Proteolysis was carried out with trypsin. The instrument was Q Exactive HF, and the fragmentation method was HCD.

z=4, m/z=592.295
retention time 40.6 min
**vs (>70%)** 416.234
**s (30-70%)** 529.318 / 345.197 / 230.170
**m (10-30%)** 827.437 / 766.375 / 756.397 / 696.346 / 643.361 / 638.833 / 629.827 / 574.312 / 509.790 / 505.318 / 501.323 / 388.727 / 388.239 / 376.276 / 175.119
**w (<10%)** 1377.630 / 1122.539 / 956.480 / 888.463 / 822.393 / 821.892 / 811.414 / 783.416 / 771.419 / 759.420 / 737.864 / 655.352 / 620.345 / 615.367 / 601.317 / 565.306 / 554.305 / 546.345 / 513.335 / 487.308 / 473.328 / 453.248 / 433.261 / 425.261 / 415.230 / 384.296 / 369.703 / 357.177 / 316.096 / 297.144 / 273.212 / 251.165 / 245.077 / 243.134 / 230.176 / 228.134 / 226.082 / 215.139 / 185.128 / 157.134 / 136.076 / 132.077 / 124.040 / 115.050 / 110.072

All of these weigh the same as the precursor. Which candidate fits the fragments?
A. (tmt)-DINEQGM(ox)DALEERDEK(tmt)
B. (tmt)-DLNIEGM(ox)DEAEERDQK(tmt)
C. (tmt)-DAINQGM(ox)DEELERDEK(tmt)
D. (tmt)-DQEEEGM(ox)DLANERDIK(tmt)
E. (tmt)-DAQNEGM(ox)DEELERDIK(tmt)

The answer is (tmt)-DAINQGM(ox)DEELERDEK(tmt), option C. Per candidate, the matched b and y ions number 7 for A, 3 for B, 14 for C, 2 for D and 3 for E.

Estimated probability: 99%
Annotated peaks:
y1	376.276
y2	505.318
y3	620.345
y4^2	388.727
y5^2	453.248
y6^2	509.790
y7^2	574.312
y8^2	638.833
y9^2	696.346
b1	345.197
b2	416.234
b3	529.318
b4	643.361
b5	771.419
y2-H2O	487.308
y4-NH3	759.420
y5-NH3	888.463
y7-H2O^2	565.306
y8-H2O^2	629.827
b6-NH3	811.414
a2	388.239
a3	501.323
a4	615.367
internal AI-CO	157.134
internal AI	185.128
internal EL-CO	215.139
internal IN	228.134
internal EL	243.134
internal DE	245.077
tag ion	230.170